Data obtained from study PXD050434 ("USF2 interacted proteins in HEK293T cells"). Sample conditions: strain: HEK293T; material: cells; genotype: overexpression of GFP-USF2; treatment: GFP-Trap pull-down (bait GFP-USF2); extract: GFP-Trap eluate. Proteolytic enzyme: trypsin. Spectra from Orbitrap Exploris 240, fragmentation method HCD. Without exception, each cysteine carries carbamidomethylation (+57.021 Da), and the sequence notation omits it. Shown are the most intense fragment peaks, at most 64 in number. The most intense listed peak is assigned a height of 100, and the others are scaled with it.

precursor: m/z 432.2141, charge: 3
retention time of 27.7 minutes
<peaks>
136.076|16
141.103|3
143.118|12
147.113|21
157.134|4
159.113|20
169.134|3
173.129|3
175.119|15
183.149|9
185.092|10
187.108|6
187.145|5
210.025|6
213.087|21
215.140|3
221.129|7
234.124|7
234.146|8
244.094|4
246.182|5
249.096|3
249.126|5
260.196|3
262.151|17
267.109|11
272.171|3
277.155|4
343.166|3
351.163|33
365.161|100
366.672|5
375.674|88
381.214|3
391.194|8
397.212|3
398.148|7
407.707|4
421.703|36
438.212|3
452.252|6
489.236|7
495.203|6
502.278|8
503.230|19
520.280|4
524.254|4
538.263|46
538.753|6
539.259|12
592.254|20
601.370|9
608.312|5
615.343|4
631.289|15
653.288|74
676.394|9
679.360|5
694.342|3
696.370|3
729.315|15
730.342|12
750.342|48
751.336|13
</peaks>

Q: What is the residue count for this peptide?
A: Residues: 11.

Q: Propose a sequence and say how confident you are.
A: HEMPPHIYAIS (very strong)

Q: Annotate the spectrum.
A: [(267.109, "b2"), (398.148, "b3"), (495.203, "b4"), (592.254, "b5"), (729.315, "b6"), (365.161, "b6++"), (421.703, "b7++"), (503.230, "b8++"), (538.753, "b9++"), (249.096, "b2-H2O"), (679.360, "internal PPHIYA"), (136.076, "immonium Y")]

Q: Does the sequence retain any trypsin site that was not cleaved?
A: It has none.